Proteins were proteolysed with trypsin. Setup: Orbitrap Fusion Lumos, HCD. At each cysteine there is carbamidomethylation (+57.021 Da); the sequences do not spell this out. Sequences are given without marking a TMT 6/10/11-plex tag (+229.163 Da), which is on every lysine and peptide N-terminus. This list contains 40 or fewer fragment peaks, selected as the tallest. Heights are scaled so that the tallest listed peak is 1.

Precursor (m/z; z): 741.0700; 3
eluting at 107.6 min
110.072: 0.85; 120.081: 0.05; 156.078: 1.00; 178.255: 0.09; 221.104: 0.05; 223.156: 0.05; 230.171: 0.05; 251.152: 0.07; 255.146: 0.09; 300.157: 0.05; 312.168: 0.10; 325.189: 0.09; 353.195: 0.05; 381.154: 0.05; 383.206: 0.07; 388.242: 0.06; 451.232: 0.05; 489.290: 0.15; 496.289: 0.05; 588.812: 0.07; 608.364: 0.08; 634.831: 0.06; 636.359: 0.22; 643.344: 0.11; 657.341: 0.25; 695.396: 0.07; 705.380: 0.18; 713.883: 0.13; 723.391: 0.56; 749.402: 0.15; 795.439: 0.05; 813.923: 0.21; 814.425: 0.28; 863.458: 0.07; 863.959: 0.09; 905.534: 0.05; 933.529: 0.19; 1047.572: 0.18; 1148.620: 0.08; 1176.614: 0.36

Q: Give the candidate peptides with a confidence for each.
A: GTTFSPLNEHLAEVLAGVH (99%)

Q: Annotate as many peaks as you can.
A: 156.078 -> y1, 255.146 -> y2, 312.168 -> y3, 383.206 -> y4, 496.289 -> y5, 795.439 -> y8, 388.242 -> b2, 489.290 -> b3, 636.359 -> b4, 723.391 -> b5, 933.529 -> b7, 1047.572 -> b8, 1176.614 -> b9, 657.341 -> b10²⁺, 713.883 -> b11²⁺, 749.402 -> b12²⁺, 813.923 -> b13²⁺, 863.458 -> b14²⁺, 705.380 -> b5-H2O, 608.364 -> a4, 695.396 -> a5, 905.534 -> a7, 1148.620 -> a9, 223.156 -> int HL-CO, 251.152 -> int HL, 300.157 -> int AEV, 325.189 -> int PLN, 381.154 -> int NEH, 451.232 -> int EHLA, 110.072 -> imm H, 120.081 -> imm F, 230.171 -> tag ion, 814.425 -> b13²⁺ isotope, 863.959 -> b14²⁺ isotope

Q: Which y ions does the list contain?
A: y1, y2, y3, y4, y5 and y8.